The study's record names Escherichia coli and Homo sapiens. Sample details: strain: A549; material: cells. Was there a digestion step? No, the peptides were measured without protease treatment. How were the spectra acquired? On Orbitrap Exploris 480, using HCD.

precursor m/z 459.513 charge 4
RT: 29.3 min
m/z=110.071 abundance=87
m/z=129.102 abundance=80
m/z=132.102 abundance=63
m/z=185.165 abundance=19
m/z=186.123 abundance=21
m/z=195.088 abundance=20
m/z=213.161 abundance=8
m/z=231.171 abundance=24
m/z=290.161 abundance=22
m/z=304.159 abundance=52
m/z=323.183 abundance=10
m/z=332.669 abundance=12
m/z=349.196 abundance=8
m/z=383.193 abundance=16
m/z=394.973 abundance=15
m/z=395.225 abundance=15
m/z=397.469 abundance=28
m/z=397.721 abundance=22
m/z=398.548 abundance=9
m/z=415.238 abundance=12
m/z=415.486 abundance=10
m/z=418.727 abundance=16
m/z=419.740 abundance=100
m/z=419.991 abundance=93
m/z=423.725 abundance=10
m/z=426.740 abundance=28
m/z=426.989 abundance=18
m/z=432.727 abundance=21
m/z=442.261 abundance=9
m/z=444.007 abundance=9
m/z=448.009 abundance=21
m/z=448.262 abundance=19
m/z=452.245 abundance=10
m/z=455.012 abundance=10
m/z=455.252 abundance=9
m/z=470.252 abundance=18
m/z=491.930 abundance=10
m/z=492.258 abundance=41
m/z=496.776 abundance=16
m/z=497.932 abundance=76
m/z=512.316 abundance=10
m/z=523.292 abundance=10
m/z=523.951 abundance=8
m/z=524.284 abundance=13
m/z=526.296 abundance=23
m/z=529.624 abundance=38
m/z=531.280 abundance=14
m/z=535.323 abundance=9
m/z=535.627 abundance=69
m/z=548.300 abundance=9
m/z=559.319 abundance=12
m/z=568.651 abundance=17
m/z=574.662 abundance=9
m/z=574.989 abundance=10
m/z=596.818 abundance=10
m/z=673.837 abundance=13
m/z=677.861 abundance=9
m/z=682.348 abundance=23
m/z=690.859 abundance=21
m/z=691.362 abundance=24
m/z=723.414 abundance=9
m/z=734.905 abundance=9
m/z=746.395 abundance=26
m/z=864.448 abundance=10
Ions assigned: 110.071 Imm-H | 497.932 b14+++ | 535.627 b15+++ | 132.102 y1+ | 304.159 b5++ | 746.395 b14++ | 231.171 y2+ | 682.348 b13++ | 432.727 b8++ | 186.123 int. GK | 195.088 b2+ | 470.252 b4+ | 568.651 b16+++ | 496.776 b9++ | 383.193 b7++ | 673.837 b13-NH3++ | 332.669 b6++ | 596.818 b11++ | 523.292 b10-H2O++ | 455.012 precursor-H2O++++ | 423.725 b8-H2O++ | 864.448 b8+ | 323.183 b3+ | 452.245 b4-H2O+ | 455.252 precursor-NH3++++ | 213.161 y2-H2O+
Proposed sequence: HGKFHGTVKAENGKLVI, probability 99%
Mods: none
Chemical formula: C83H135N25O22
Calculated mass: 1834.0214 Da
Bonds covered: 13 of 16
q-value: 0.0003